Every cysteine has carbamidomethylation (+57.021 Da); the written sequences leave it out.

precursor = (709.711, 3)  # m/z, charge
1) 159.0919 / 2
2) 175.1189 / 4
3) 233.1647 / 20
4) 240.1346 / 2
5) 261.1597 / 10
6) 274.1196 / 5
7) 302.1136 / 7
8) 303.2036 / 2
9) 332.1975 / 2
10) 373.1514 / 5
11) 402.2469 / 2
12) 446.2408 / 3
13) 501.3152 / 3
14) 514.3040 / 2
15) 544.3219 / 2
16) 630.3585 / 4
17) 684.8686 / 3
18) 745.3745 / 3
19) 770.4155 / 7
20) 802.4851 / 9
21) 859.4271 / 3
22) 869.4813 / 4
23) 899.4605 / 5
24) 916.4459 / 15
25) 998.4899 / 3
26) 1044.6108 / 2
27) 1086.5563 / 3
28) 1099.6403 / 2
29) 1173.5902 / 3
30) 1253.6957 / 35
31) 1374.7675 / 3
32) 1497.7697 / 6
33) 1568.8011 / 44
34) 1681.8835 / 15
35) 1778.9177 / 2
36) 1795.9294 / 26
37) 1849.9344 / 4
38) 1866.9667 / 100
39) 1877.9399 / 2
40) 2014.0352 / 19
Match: LFANIAEDIRDVPEQIQR (99%)
PTMs: none | Share of listed intensity explained: 79% | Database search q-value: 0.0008 | From protein: Catalase A (katA, O52762) | Position in protein: 439-456 | Order not shown by the fragments: I9-D11, P13-E14, Q15-Q17
Fragment matches:
175.1189: y1
233.1647: a2
261.1597: b2
332.1975: b3
446.2408: b4
544.3219: y4
630.3585: b6
684.8686: y11++
770.4155: y6
869.4813: y7
1253.6957: y10
1497.7697: y12
1568.8011: y13
1681.8835: y14
1778.9177: y15-NH3
1795.9294: y15
1849.9344: y16-NH3
1866.9667: y16
2014.0352: y17

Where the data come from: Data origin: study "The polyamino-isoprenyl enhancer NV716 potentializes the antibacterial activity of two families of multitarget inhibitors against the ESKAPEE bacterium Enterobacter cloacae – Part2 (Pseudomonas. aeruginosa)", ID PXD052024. Species of origin: Pseudomonas aeruginosa BWHPSA046. Sample details: strain: PAO1; material: total cell lysate; extract: streptavidin enrichment of desthiobiotin-clicked proteins. The proteins had been digested by trypsin. The instrument was Q Exactive Plus. The software merged each recognised isotope cluster into one peak at charge 1.